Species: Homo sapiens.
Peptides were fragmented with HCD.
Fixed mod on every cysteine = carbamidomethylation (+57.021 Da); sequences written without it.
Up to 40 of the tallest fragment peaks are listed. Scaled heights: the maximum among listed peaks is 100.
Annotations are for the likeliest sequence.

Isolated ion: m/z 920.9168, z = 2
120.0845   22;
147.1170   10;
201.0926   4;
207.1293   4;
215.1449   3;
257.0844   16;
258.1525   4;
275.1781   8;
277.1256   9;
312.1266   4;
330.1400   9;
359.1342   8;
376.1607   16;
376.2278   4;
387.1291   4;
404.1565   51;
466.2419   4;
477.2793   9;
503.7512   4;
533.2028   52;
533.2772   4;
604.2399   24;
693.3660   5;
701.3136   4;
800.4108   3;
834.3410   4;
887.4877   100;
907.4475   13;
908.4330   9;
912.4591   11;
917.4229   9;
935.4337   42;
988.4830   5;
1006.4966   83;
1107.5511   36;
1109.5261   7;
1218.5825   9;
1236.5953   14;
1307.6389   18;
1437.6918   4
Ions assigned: -
Call: EQFEAETPTDSETTQK
Posterior probability: 0.60
Precursor neutral mass: 1839.819 Da